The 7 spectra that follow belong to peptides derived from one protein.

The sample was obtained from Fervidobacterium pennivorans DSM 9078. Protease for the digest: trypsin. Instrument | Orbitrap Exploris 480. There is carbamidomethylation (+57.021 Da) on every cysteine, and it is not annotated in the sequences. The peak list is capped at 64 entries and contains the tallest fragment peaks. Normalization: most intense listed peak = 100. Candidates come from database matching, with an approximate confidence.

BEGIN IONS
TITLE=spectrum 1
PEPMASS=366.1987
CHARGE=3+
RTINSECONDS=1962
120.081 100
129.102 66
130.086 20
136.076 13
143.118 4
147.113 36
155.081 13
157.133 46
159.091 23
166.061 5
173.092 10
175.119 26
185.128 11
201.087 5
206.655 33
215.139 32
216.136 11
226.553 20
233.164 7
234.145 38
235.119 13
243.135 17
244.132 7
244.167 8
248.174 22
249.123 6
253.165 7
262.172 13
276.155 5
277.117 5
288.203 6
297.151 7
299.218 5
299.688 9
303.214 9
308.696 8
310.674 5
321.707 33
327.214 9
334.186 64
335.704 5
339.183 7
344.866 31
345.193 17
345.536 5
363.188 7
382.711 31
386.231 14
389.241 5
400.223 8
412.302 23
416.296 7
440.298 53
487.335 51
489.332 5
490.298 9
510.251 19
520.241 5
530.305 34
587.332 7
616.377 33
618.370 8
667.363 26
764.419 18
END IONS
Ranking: {"LRGLM(ox)FESK": "almost certain, 99%"}
Marked peaks: y1 = 147.113; y2 = 234.145; y3 = 363.188; y4 = 510.251; b3 = 327.214; b4 = 440.298; b5 = 587.332; y1-H2O = 129.102; y1-NH3 = 130.086; y2-H2O = 216.136; y3-H2O++ = 173.092; b2-NH3 = 253.165; a3 = 299.218; a4 = 412.302; precursor-CH4SO+++ = 344.866; imm. F = 120.081

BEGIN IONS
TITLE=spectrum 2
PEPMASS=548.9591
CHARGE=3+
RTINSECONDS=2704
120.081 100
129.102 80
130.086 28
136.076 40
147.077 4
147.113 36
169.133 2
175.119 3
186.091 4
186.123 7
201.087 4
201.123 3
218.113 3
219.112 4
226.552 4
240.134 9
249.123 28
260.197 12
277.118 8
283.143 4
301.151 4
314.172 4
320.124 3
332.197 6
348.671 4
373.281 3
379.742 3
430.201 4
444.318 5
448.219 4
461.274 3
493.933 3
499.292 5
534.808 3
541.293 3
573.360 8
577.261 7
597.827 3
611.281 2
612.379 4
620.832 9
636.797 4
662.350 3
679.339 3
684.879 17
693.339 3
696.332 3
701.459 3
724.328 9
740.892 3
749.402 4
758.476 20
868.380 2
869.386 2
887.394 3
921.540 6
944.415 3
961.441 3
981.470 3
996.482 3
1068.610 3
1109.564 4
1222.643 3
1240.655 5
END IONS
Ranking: {"FEKGDFYGKEALLK": "almost certain, 99%"}
Marked peaks: y1 = 147.113; y2 = 260.197; y3 = 373.281; y4 = 444.318; y5 = 573.360; y6 = 701.459; y7 = 758.476; y7++ = 379.742; y8 = 921.540; y8++ = 461.274; y9 = 1068.610; y9++ = 534.808; y11 = 1240.655; y11++ = 620.832; y12++ = 684.879; y13++ = 749.402; b2 = 277.118; b5 = 577.261; b6 = 724.328; b7 = 887.394; b8 = 944.415; b11++ = 636.797; b12++ = 693.339; y1-H2O = 129.102; y1-NH3 = 130.086; y11-H2O = 1222.643; b7-H2O = 869.386; a2 = 249.123; a6 = 696.332; internal KG = 186.123; internal EA = 201.087; internal KGD = 301.151; internal EAL = 314.172; internal GDF = 320.124; internal KGDF = 448.219; imm. F = 120.081; imm. Y = 136.076

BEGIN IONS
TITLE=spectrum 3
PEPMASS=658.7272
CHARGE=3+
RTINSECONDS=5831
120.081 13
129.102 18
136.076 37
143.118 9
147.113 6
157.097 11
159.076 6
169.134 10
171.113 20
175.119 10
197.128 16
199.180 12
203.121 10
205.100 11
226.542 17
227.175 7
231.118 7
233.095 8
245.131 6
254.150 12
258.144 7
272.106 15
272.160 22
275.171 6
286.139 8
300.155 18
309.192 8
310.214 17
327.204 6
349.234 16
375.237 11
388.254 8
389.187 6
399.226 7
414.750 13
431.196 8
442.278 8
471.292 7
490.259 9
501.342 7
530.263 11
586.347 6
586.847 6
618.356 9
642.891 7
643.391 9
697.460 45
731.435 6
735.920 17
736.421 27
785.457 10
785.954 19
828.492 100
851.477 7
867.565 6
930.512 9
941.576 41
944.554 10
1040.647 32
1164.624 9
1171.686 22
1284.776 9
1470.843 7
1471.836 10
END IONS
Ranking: {"LIEKFLEAYGIPVIIQK": "almost certain, 99%"}
Marked peaks: y1 = 147.113; y2 = 275.171; y3 = 388.254; y4 = 501.342; y6 = 697.460; y6++ = 349.234; y8 = 867.565; b2 = 227.175; b8 = 944.554; b10 = 1164.624; y1-H2O = 129.102; y2-NH3 = 258.144; b14-NH3++ = 785.457; a2 = 199.180; internal IPV = 310.214; imm. F = 120.081; imm. Y = 136.076; b14-NH3++ isotope = 785.954
Likely co-fragmented peptide: IGTMVGELMVLPLKDLSR [z=3] - b2 = 171.113; y1 = 175.119; b3 = 272.160; y3 = 375.237; y4 = 490.259; y5 = 618.356; y6 = 731.435; y7 = 828.492; y8 = 941.576; y9 = 1040.647; y10 = 1171.686; y11 = 1284.776; y13 = 1470.843

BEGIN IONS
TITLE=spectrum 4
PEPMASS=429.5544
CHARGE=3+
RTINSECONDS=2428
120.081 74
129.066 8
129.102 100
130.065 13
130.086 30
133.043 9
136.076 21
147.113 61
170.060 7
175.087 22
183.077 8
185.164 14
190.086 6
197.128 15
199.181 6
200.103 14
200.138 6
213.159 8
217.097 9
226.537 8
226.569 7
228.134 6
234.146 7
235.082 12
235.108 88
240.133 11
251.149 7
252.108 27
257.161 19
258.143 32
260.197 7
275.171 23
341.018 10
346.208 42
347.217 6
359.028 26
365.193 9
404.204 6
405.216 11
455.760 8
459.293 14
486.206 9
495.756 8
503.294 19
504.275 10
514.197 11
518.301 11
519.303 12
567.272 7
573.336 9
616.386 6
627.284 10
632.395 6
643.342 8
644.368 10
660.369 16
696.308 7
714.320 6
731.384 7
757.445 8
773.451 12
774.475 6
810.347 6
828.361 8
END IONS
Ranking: {"DFNHLSNLAQK": "almost certain, 99%"}
Marked peaks: y1 = 147.113; y2 = 275.171; y3 = 346.208; y4 = 459.293; y5 = 573.336; y6 = 660.369; y7 = 773.451; y8++ = 455.760; b5 = 627.284; b6 = 714.320; b7 = 828.361; y1-H2O = 129.102; y1-NH3 = 130.086; y2-H2O = 257.161; y2-NH3 = 258.143; y6-NH3 = 643.342; b6-H2O = 696.308; b7-H2O = 810.347; a2 = 235.108; internal AQ = 200.103; internal NL-CO = 200.138; internal NL = 228.134; internal HL = 251.149; internal NH = 252.108; internal NHL = 365.193; imm. F = 120.081

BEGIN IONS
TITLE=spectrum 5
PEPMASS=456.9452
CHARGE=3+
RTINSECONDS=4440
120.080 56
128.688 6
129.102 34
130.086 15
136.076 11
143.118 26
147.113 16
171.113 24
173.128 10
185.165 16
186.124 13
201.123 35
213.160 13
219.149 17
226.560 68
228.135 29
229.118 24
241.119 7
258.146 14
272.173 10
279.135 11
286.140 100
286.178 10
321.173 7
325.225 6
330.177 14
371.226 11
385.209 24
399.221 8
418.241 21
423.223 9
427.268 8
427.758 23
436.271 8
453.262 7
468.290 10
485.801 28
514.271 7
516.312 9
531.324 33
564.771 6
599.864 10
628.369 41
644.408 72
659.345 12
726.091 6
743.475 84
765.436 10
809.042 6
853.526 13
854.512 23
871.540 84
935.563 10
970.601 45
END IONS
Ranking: {"LGDIVQVLIRDK": "almost certain, 99%"}
Marked peaks: y1 = 147.113; y3 = 418.241; y4 = 531.324; y5 = 644.408; y6 = 743.475; y7 = 871.540; y7++ = 436.271; y8 = 970.601; y8++ = 485.801; y10++ = 599.864; y11++ = 628.369; b2 = 171.113; b3 = 286.140; b4 = 399.221; y1-H2O = 129.102; y1-NH3 = 130.086; y7-H2O = 853.526; y7-NH3 = 854.512; y7-H2O++ = 427.268; y7-NH3++ = 427.758; a2 = 143.118; a3 = 258.146; a4 = 371.226; internal IV-CO = 185.165; internal DI-CO = 201.123; internal IV = 213.160; internal VQ = 228.135; internal DI = 229.118; internal GDIV = 385.209

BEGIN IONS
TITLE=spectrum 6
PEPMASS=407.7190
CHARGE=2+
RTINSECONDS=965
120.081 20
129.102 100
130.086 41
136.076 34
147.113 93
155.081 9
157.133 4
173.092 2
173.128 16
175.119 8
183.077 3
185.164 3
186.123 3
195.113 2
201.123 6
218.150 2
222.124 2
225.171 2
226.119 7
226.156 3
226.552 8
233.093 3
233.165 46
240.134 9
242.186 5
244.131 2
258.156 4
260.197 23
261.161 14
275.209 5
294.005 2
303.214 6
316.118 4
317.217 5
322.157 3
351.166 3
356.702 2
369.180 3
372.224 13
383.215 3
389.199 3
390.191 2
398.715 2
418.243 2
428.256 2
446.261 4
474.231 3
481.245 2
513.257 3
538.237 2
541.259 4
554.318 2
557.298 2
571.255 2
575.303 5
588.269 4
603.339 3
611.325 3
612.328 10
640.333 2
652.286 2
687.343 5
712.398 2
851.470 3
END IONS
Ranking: {"(pyro)-QKEEGLK": "almost certain, 99%"}
Marked peaks: y1 = 147.113; y2 = 260.197; y3 = 317.217; y4 = 446.261; y5 = 575.303; b2 = 240.134; b3 = 369.180; y1-H2O = 129.102; y1-NH3 = 130.086; y2-H2O = 242.186; y5-H2O = 557.298; b2-H2O = 222.124; b3-H2O = 351.166; precursor-H2O++ = 398.715

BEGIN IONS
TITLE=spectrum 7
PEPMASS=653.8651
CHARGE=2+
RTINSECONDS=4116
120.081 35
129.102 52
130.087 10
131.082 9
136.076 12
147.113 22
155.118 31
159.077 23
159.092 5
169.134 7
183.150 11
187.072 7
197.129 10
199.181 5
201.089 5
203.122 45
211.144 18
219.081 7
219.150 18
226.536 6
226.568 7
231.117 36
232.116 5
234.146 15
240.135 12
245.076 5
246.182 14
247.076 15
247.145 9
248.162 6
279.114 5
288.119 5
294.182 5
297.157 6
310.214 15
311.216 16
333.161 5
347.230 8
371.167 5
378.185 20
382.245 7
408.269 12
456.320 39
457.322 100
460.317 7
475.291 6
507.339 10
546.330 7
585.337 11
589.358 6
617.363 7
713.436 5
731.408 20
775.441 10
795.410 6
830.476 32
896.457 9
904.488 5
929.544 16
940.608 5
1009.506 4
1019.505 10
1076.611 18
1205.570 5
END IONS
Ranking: {"VMFVVNAANITK": "almost certain, 99%"}
Marked peaks: y1 = 147.113; y2 = 248.162; y4 = 475.291; y5 = 546.330; y6 = 617.363; y7 = 731.408; y8 = 830.476; y9 = 929.544; y10 = 1076.611; b2 = 231.117; b3 = 378.185; y1-H2O = 129.102; y1-NH3 = 130.087; a2 = 203.122; internal NAAN = 371.167; imm. F = 120.081
Likely co-fragmented peptide: TGEDEWELLSK [z=2] - b2 = 159.077; y2 = 234.146; b3 = 288.119; y3 = 347.230; y4 = 460.317; y5 = 589.358; y6 = 775.441; y8 = 1019.505; y10 = 1205.570

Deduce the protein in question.
Aminomethyltransferase (gcvT, H9UCE8).

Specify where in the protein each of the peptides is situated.
LIEKFLEAYGIPVIIQK (41-57), VMFVVNAANITK (201-212), DFNHLSNLAQK (213-223), FEKGDFYGKEALLK (350-363), QKEEGLK (364-370), LRGLMFESK (373-381), LGDIVQVLIRDK (424-435).

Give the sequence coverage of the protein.
Covered residues: 82/455 (18%).